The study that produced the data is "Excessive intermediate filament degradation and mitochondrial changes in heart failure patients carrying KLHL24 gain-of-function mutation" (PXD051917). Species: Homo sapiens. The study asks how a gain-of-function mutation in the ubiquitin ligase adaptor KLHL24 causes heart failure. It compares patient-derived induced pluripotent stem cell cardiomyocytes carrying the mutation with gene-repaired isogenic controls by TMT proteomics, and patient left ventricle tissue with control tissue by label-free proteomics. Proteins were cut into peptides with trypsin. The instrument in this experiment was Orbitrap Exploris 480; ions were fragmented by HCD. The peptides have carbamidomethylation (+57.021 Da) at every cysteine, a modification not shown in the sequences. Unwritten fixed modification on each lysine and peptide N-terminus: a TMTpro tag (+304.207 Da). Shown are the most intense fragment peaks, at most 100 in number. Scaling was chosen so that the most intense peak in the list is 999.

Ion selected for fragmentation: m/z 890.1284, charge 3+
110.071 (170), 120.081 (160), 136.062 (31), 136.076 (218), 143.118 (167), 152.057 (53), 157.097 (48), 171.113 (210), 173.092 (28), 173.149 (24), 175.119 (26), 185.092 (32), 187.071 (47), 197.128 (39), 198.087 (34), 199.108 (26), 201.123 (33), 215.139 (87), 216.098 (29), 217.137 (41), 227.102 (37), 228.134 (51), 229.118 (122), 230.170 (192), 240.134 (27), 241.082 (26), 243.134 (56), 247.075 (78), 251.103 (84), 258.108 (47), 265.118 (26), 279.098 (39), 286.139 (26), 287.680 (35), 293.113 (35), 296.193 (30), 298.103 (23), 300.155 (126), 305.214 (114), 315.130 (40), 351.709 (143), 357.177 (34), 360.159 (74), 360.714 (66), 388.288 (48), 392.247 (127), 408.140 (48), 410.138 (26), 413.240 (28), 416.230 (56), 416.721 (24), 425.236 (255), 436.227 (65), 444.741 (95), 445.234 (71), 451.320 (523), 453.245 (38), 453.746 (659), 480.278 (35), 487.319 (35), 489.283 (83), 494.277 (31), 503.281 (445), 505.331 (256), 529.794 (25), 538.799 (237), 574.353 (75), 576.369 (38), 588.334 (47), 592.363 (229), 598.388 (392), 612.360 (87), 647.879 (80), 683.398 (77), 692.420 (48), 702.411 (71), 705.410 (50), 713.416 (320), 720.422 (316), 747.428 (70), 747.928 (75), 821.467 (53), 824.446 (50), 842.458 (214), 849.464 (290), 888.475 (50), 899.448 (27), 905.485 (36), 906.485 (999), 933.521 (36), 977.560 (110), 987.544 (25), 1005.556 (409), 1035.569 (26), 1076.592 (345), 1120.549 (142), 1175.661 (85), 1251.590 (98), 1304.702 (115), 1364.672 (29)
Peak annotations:
y1 451.320
y2 598.388
y3 713.416
y4 842.458
y6 1120.549
y7 1251.590
y8 1364.672
b1 392.247
b2 505.331
b3 592.363
b4 720.422
b5 849.464
b6 906.485
b7 1005.556
b8 1076.592
b9 1175.661
b10 1304.702
y4-H2O 824.446
b2-H2O 487.319
b3-H2O 574.353
b4-H2O 702.411
b6-H2O 888.475
b7-H2O 987.544
a5 821.467
a7 977.560
internal VA-CO 143.118
internal GV 157.097
internal VA 171.113
internal EG 187.071
internal SQ-H2O 198.087
internal LS 201.123
internal EI-CO 215.139
internal SQ 216.098
internal GVA 228.134
internal VE 229.118
internal EI 243.134
internal MD 247.075
internal DY-CO 251.103
internal QE 258.108
internal YE-CO 265.118
internal DY 279.098
internal EGV 286.139
internal YE 293.113
internal AVE 300.155
internal QEG 315.130
internal EGVA 357.177
internal IMD 360.159
internal DYE 408.140
internal MDY 410.138
internal AVEI 413.240
immonium F 120.081
immonium Y 136.076
intact tag 305.214
Putative peptide: SLSQEGVAVEIMDYEDFK (0.99)
Mods: only the fixed ones | Theoretical neutral mass: 2667.3599 Da | Precursor error: +1.3 ppm | Backbone bonds with an ion: 16 of 17 | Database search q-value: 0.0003